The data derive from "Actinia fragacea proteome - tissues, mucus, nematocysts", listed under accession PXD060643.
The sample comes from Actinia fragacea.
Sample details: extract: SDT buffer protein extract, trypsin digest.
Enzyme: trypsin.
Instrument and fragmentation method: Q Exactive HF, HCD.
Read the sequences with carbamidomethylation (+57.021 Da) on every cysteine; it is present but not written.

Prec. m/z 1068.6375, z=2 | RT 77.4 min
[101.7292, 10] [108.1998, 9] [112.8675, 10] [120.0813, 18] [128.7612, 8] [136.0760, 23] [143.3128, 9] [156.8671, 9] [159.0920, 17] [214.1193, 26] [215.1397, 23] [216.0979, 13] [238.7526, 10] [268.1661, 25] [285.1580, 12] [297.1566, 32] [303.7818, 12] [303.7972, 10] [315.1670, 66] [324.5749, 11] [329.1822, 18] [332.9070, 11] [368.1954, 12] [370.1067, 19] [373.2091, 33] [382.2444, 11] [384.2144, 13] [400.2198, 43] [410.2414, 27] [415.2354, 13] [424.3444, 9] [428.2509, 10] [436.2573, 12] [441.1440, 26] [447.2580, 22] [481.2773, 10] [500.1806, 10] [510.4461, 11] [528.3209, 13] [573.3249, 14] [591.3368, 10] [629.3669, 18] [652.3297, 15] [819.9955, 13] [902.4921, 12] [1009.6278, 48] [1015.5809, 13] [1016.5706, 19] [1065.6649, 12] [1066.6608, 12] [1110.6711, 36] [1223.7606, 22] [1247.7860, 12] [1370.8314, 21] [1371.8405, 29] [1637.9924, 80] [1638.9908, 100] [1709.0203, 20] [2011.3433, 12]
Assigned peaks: 120.0813 is immonium F; 214.1193 is b2+; 268.1661 is internal-PGL; 297.1566 is b3-H2O+; 315.1670 is b3+; 329.1822 is internal-NTI; 373.2091 is y3+; 400.2198 is internal-NTIA; 410.2414 is b4-H2O+; 415.2354 is internal-PGLF; 428.2509 is b4+; 481.2773 is b5-H2O+; 528.3209 is internal-PGLFL; 573.3249 is y5+; 629.3669 is internal-PGLFLT; 1009.6278 is y9+; 1110.6711 is y10+; 1223.7606 is y11+; 1370.8314 is y12+; 1371.8405 is y12+ 13C; 1637.9924 is y15+; 1638.9908 is y15+ 13C; 1709.0203 is y16+
Top candidate: VNTIAPGLFLTPLLLSLPEK
How sure: 0.99
Modified residues: none | Molecular formula: C102H170N22O27 | Monoisotopic mass: 2135.2606 Da | Mass error: -0.1 ppm | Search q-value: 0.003 | Source protein: 3-hydroxyacyl-CoA dehydrogenase type-2 (LOC116304314, A0A6P8ISE0) | Position in protein: 188-207 | Order not fixed by the main ion series: V1-N2, P6-L8, P12-L15, S16-L17, P18-K20